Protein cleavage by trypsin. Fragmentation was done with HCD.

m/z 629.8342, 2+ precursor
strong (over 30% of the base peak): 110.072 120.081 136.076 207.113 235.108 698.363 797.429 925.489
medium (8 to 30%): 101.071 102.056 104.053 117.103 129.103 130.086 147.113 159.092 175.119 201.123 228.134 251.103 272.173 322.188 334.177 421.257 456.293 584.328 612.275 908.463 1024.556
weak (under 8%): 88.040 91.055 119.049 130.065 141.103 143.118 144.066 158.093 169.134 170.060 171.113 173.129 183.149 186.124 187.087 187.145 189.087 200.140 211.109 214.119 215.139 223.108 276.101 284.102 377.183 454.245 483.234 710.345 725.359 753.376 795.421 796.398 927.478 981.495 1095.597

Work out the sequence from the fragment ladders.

The precursor is at m/z 629.8342, its charge is 2+, and its neutral mass is 1257.654 Da.

y ions in order from the C-terminus, measured from water plus a proton (19.018):
y1 175.119: +156.101 = R
y2 322.188: +147.069 = F
y3 421.257: +99.069 = V
y5 698.363: +277.106 = possibly N + Y
y6 797.429: +99.066 = V
y7 925.489: +128.060 = Q
y8 1024.556: +99.067 = V
y9 1095.597: +71.041 = A
End of the y ladder to MH+: 163.06 = Y

Reading the b ions from the N-terminus, with a proton (1.007) as the start:
b2 235.108: +234.101 = possibly A + Y, or F + S, or H + P
b3 334.177: +99.069 = V

These steps get as far as YAVQV<277.106>VFR, leaving the gaps open.

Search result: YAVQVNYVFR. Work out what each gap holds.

Gap 277.106 -> NY (277.106)
Whole peptide: calculated 1257.651 Da, measured 1257.654.

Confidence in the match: very high
Annotated peaks: imm(Q) at 101.07; imm(F) at 120.08; imm(Y) at 136.08; int AV-CO at 143.12; y_1-NH3 at 158.09; int AV at 171.11; y_1 at 175.12; int VN-CO at 186.12; int VQ-CO at 200.14; a_2 at 207.11; int VN at 214.12; int VQ at 228.13; b_2 at 235.11; y_2 at 322.19; b_3 at 334.18; int VNY at 377.18; y_3 at 421.26; y_5 at 698.36; y_6 at 797.43; y_7-NH3 at 908.46; y_7 at 925.49; y_8 at 1024.56; y_9 at 1095.60